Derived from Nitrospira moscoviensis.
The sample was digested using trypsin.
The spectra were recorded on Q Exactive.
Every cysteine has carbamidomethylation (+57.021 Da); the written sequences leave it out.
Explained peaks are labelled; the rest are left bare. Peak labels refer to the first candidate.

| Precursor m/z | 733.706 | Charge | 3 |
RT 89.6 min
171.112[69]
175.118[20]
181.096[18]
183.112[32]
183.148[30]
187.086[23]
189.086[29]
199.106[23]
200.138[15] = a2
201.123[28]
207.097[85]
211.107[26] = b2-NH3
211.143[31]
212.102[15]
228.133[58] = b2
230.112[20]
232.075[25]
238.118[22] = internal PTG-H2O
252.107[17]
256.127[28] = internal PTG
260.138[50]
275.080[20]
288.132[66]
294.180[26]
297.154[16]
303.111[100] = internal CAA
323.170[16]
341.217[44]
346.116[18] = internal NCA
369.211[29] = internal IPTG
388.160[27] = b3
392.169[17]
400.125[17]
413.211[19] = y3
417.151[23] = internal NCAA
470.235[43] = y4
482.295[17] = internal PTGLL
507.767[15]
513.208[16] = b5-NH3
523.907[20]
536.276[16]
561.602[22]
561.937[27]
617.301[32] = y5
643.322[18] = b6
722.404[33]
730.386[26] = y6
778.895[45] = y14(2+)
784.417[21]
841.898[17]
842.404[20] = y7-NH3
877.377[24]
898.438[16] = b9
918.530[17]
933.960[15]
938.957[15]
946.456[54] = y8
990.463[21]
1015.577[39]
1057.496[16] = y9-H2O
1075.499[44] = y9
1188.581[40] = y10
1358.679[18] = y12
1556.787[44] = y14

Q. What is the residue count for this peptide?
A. 20 residues in total.

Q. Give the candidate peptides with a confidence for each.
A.
- LNCAAIPTGLLESELFGHEK (0.99)

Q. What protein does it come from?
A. HyfR-type DNA-binding transcriptional activator (Modular protein) (NITMOv2_0435, A0A0K2G7B6), residues 618 to 637; it is shared, with other genes numbering 1.

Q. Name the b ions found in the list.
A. b2, b3, b6 and b9.

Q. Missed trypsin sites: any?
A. No missed cleavages.